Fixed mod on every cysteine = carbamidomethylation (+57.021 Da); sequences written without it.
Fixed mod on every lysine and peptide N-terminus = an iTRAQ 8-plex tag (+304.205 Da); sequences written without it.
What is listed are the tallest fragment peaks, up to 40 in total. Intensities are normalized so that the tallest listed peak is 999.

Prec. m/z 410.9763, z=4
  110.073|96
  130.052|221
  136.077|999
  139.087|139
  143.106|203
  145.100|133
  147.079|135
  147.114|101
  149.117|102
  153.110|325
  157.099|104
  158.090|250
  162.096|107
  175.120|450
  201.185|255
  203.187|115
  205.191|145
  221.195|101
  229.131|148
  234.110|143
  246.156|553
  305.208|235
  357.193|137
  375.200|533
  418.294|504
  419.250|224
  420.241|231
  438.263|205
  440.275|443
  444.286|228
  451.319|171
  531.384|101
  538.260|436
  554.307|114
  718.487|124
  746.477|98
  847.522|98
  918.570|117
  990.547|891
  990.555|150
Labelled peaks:
175.120 y1 +R
246.156 y2 +A
375.200 y3 +E
538.260 y4 +Y
746.477 b4
438.263 b5²⁺ +E
990.555 b6 +D
158.090 y1-NH3
229.131 y2-NH3
357.193 y3-H2O
718.487 a4
136.077 Y immonium
Possible identities:
1) RLTAEDLYEAR	very high, 99%
PTMs: only the fixed ones | Elemental formula: C64[13C]7H117N20[15N]O23 | Precursor error: -4.6 ppm | Intensity explained: 41% | Backbone bonds with an ion: 7 of 10 | From protein: Plectin (PYGM, A0ABI7VTX6) | Location: 4032-4042

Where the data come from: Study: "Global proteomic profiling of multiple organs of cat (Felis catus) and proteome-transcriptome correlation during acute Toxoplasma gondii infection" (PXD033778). The material is from Felis catus. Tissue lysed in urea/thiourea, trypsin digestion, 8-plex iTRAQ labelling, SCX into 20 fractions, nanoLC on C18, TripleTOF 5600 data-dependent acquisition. Sample conditions: time: 7 days post-infection. Protein cleavage by trypsin. Run on TripleTOF 5600.